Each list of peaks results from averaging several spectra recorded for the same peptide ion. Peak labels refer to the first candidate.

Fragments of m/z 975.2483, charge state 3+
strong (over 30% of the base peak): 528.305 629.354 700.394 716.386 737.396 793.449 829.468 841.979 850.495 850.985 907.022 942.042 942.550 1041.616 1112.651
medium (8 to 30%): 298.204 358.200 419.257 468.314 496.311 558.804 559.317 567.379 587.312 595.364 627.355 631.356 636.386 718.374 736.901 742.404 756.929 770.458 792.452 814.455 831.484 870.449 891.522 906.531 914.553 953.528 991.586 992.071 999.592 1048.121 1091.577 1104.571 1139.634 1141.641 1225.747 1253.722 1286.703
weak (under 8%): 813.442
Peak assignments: 358.200 is y3 | 528.305 is y5 | 629.354 is y6 | 716.386 is y7 | 829.468 is y8 | 942.550 is y9 | 1041.616 is y10 | 1112.651 is y11 | 1225.747 is y12 | 496.311 is b5 | 595.364 is b6 | 742.404 is b7 | 813.442 is b8 | 870.449 is b9 | 1139.634 is b12 | 468.314 is a5 | 567.379 is a6 | 298.204 is IIA internal
Interpretation: SIVPVVM(+15.99)AGVLGIYGLIIAVIISTGINPK
Estimated confidence: very strong, 99%
Competing matches: n/a
Modifications: oxidation on M7; Formula: C137H235N31O36S; Calculated monoisotopic mass: 2922.7232 Da; Residues the ladder does not order: S1-V5, V10-G12, I13-I17, G25-I26, N27-K29

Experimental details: The sample was prepared from Zea mays. Acquired with CID fragmentation.